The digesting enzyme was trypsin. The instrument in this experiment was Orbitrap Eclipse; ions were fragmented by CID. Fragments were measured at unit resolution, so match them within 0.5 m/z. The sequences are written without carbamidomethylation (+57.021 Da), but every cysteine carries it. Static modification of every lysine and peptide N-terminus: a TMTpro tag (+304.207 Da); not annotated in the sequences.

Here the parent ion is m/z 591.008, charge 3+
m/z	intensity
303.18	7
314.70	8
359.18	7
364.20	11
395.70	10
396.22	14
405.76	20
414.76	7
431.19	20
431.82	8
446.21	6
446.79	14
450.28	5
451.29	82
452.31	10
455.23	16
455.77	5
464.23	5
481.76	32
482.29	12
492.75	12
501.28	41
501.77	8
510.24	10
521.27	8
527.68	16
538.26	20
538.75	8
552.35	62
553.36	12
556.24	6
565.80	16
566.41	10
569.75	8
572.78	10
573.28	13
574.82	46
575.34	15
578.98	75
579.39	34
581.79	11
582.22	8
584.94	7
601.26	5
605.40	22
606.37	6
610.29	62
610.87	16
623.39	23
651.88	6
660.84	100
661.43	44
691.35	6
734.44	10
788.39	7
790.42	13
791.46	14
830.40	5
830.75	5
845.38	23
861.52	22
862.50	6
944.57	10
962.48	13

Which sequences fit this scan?
1. ATVDVATGEATK: secure

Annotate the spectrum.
{"451.29": "y1", "552.35": "y2", "623.39": "y3", "455.77": "y6^2+", "691.35": "b4", "790.42": "b5", "861.52": "b6", "431.19": "b6^2+", "962.48": "b7", "481.76": "b7^2+", "510.24": "b8^2+", "574.82": "b9^2+", "610.29": "b10^2+", "660.84": "b11^2+", "605.40": "y3-H2O", "734.44": "y4-H2O", "791.46": "y5-H2O", "944.57": "b7-H2O", "501.28": "b8-H2O^2+", "565.80": "b9-H2O^2+", "601.26": "b10-H2O^2+", "651.88": "b11-H2O^2+", "452.31": "y1 M+1", "553.36": "y2 M+1", "862.50": "b6 M+1"}

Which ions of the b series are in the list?
b4, b5, b6, b7, b8, b9, b10 and b11.

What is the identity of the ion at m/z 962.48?
Ion b7 is the peak at m/z 962.48: the first 7 residues (ATVDVAT), charge 1+.

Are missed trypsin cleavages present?
Zero missed sites.